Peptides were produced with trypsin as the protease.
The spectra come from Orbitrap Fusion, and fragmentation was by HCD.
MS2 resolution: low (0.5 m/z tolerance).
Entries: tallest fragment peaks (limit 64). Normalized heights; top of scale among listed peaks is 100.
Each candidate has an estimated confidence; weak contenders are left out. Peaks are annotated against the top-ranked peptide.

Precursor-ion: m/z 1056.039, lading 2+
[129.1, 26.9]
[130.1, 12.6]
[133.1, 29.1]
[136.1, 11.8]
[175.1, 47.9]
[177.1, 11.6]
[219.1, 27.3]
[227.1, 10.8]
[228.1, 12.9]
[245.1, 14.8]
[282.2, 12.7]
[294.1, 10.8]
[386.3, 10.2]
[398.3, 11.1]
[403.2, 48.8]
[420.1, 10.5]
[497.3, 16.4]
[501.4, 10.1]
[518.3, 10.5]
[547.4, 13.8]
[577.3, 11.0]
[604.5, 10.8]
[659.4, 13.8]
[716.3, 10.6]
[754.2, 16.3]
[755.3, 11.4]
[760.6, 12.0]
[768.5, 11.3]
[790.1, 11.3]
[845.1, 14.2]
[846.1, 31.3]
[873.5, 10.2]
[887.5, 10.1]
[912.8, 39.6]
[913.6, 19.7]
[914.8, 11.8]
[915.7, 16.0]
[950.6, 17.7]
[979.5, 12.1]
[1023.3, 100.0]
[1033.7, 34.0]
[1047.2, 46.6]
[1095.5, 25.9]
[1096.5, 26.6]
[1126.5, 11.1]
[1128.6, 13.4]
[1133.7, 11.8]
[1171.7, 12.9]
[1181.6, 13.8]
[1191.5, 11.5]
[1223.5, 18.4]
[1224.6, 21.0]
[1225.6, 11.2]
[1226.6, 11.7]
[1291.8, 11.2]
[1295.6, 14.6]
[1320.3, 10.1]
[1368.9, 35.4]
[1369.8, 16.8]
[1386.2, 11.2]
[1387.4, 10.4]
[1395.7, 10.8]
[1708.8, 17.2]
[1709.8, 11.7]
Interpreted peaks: 403.2 is y_3 | 175.1 is y_1 | 1047.2 is precursor-H2O++ | 1033.7 is b_9 | 846.1 is y_14++ | 1708.8 is b_15 | 659.4 is b_6-NH3 | 1709.8 is b_15 iso1 | 1191.5 is y_10 | 577.3 is b_5 | 1395.7 is b_12 | 716.3 is y_6 | 518.3 is y_4
Sequence: YAGERVMLLFTNPTDVER (90%)
Formula: C93H147N25O29S
Matched intensity: 26%
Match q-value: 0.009
Precursor neutral mass: 2110.063 Da
Order not shown by the fragments: Y1-E4, V6-L8, F10-N12, P13-T14, V16-E17